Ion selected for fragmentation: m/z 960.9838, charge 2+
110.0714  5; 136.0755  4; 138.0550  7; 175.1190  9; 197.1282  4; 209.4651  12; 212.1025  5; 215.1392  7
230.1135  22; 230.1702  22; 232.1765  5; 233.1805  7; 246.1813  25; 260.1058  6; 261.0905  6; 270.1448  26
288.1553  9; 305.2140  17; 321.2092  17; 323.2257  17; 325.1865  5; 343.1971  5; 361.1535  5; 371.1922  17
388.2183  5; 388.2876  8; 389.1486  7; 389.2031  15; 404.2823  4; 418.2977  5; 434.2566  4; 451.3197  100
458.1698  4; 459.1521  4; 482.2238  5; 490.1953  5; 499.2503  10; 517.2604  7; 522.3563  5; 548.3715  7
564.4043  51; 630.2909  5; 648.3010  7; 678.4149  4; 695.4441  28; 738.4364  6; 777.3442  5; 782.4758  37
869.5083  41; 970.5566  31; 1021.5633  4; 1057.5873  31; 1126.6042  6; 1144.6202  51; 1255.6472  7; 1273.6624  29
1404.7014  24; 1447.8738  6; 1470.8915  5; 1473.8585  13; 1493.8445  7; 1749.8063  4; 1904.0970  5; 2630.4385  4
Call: SSLTQMESSTSSMLK[TMTpro]
How sure: 99%
Could also be: none
Mods: a TMTpro tag on K15
Formula: C72[13C]7H138N18[15N]2O30S2
Share of listed intensity explained: 73%
Backbone bonds with an ion: 12 of 14
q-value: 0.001
Source protein: Titin (TTN, A0A9F5I8Y1)
Protein positions: 32427-32441
Observed mass: 1919.953 Da
Ion assignments: 197.13 (int. LT-H2O) | 212.10 (int. TQ-H2O) | 215.14 (int. LT) | 230.11 (int. TQ) | 260.11 (int. QM) | 261.09 (int. ME) | 270.14 (b3-H2O) | 288.16 (b3) | 305.21 (intact tag) | 325.19 (int. LTQ-H2O) | 343.20 (int. LTQ) | 361.15 (int. TQM) | 371.19 (b4-H2O) | 389.15 (int. QME) | 389.20 (b4) | 451.32 (y1) | 490.20 (int. TQME) | 499.25 (b5-H2O) | 517.26 (b5) | 564.40 (y2) | 630.29 (b6-H2O) | 648.30 (b6) | 678.41 (y3-NH3) | 695.44 (y3) | 777.34 (b7) | 782.48 (y4) | 869.51 (y5) | 970.56 (y6) | 1057.59 (y7) | 1126.60 (y8-H2O) | 1144.62 (y8) | 1255.65 (y9-H2O) | 1273.66 (y9) | 1404.70 (y10)

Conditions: The analysed material came from Python bivittatus. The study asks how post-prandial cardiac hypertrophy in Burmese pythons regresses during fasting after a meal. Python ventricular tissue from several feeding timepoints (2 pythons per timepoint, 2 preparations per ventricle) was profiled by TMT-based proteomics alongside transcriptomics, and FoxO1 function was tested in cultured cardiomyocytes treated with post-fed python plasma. Experimental condition: material: heart ventricle tissue; mixed: pooled feeding timepoints (TMT multiplex). Proteins were proteolysed with trypsin. Spectra from Q Exactive HF-X. Charge deconvolution was applied to those fragments whose charge was readable.